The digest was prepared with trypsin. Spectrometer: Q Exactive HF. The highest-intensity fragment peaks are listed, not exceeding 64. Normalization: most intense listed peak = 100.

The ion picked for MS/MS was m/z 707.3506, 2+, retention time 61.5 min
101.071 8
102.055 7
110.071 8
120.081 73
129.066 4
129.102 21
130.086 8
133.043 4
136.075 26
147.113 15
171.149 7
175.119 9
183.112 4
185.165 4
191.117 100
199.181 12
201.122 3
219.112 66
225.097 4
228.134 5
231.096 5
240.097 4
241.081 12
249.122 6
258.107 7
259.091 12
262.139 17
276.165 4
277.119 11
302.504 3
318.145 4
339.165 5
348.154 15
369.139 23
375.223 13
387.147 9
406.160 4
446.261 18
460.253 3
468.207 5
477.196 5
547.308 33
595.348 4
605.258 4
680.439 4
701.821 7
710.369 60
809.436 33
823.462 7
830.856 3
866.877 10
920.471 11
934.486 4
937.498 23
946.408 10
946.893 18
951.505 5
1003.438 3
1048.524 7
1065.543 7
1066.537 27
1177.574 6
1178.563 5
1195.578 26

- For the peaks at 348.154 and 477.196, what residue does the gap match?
  The gap comes to 129.042. The residue that fits is glutamate (E), residue mass 129.043.

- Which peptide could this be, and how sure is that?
  * AFEEQVYTALDK [very strong]

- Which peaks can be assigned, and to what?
  147.113  y1
262.139  y2
375.223  y3
446.261  y4
547.308  y5
710.369  y6
809.436  y7
937.498  y8
1066.537  y9
1195.578  y10
219.112  b2
348.154  b3
477.196  b4
605.258  b5
129.102  y1-H2O
130.086  y1-NH3
920.471  y8-NH3
1048.524  y9-H2O
1177.574  y10-H2O
1178.563  y10-NH3
191.117  a2
228.134  internal-QV
231.096  internal-EE-CO
240.097  internal-EQ-H2O
241.081  internal-EE-H2O
249.122  internal-FE-CO
258.107  internal-EQ
259.091  internal-EE
277.119  internal-FE
369.139  internal-EEQ-H2O
387.147  internal-EEQ
406.160  internal-FEE
101.071  imm Q
102.055  imm E
120.081  imm F
136.075  imm Y

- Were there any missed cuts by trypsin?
  None present.

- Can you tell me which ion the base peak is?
  m/z 191.117 is due to a2, that is, the first 2 residues (AF), charge 1+, minus CO.